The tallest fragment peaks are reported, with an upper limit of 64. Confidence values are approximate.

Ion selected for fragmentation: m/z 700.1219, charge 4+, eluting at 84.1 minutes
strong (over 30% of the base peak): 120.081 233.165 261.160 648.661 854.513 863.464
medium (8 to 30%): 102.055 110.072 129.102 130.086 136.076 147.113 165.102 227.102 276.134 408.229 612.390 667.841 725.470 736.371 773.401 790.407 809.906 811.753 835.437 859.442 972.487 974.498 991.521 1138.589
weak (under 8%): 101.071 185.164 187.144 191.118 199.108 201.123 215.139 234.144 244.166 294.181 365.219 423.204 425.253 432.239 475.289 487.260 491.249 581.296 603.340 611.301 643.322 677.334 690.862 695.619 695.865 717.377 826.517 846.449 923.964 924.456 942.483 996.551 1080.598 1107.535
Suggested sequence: TLRAGLLEPEVFHLNPARSDTDAFK, probability 99%
Elemental formula: C125H197N35O38
Monoisotopic mass: 2796.4559 Da
Precursor mass error: +0.9 ppm
Intensity explained: 51%
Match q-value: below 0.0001
Measured neutral mass: 2796.458 Da
Residues whose order the peaks leave open: T1-L2, R3-L6, P16-D20, T21-D22
Assignments: imm. E (102.055), imm. H (110.072), imm. F (120.081), y1-H2O+ (129.102), y1-NH3+ (130.086), y1+ (147.113), a2+ (187.144), int. EP-CO (199.108), b2+ (215.139), int. EP (227.102), y2+ (294.181), y3+ (365.219), b4-NH3+ (425.253), y13+++ (491.249), y5+ (581.296), y11++ (611.301), b6+ (612.390), y17+++ (648.661), y12++ (667.841), precursor-H2O++++ (695.619), precursor-NH3++++ (695.865), b7+ (725.470), y13++ (736.371), y14++ (809.906), b22+++ (811.753), a8+ (826.517), b23+++ (835.437), b8+ (854.513), y15++ (859.442), y16++ (923.964), y17++ (972.487), b10+ (1080.598), y10+ (1107.535)

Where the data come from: Sample species: Mus musculus. The sample: strain: C57BL/10J; extract: SDS lysate, MED FASP LysC and trypsin digest. The digest was prepared with trypsin. Instrument = Q Exactive HF; fragmentation = HCD.